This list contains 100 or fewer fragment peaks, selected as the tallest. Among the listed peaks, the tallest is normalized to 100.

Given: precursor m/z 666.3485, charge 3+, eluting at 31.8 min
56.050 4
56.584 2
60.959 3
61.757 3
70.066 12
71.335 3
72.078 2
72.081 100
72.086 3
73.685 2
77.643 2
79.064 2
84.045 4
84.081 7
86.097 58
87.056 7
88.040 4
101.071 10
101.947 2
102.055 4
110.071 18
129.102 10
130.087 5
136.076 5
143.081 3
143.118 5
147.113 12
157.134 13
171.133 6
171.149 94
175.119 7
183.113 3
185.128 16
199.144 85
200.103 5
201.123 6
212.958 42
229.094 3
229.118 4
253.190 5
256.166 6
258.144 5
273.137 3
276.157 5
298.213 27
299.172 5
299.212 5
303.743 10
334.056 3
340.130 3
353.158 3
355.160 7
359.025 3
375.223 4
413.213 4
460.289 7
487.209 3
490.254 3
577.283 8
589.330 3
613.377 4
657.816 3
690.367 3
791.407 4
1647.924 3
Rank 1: VVVVGASHGGHEAAHEALTR (90%)
Modified residues: none
Theoretical neutral mass: 1996.0239 Da
Precursor error: -0.1 ppm
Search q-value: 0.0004
Identified fragments:
ion	m/z
y1 +R	175.12
y4 +ALT	460.29
y5 +E	589.33
b2 +VV	199.14
b3 +V	298.21
b8++	375.22
y9-H2O++	490.25
a2	171.15
int. AA	143.08
int. AL-CO	157.13
int. AL	185.13
int. VVG	256.17
int. GASH	353.16
Imm-V	72.08
Imm-E-H2O	84.05
Imm-L/I	86.10
Imm-E	102.06
Imm-H	110.07

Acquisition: The sample was taken from Fructobacillus tropaeoli. Experimental condition: strain: CRL 2034; material: cell-free extract; medium: MRSf; time: 24 h growth; extract: size-exclusion chromatography selenium peak fraction, trypsin digest. Protein digestion was performed with trypsin. The fragmentation method was HCD, and the measurements were made on Q Exactive HF.